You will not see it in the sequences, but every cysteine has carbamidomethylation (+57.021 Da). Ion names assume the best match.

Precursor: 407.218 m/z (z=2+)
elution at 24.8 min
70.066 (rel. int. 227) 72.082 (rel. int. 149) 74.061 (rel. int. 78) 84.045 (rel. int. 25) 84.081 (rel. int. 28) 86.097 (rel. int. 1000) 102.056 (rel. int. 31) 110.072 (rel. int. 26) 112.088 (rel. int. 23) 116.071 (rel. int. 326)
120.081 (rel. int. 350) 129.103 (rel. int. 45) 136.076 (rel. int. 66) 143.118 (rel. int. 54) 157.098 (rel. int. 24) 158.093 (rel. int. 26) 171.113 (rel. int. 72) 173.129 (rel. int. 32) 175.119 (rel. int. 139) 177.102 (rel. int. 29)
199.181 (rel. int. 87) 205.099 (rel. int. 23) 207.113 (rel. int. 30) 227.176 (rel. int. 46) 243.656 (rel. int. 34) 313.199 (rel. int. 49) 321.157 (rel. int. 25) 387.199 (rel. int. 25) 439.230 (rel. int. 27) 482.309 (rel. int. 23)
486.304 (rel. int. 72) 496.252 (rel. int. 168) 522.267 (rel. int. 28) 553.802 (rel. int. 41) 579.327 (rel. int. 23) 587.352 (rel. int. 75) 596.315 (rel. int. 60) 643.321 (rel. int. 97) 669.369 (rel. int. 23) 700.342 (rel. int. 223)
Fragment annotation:
- y(1), 175.119
- y(3), 439.230
- y(4), 496.252
- y(5), 643.321
- y(6), 700.342
- b(2), 171.113
- y(1)-NH3, 158.093
- y(2)-NH3, 321.157
- a(2), 143.118
- int GF-CO, 177.102
- int GF, 205.099
- T immonium, 74.061
- L/I immonium, 86.097
- R-NH3 immonium, 112.088
- F immonium, 120.081
- Y immonium, 136.076
Peptide: LGFGTYR
Confidence in the match: firm, 99%
Modified residues: none; Chemical formula: C38H56N10O10; Intensity explained: 61%; Neutral mass: 812.421 Da; Residues the ladder does not order: T5-Y6

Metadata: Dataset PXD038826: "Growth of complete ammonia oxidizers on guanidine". The sample was prepared from Candidatus Nitrospira inopinata. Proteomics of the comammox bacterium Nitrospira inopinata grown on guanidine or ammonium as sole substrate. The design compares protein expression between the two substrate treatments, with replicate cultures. Cells lysed in urea/thiourea, reduced with DTT, alkylated with iodoacetamide, trypsin digested, desalted on C18 ZipTips; nanoLC-MS on Q Exactive HF, Orbitrap MS 350-1550 m/z at 120,000 resolution. Protein digestion was performed with trypsin. Mass spectrometer Q Exactive HF, fragmentation HCD.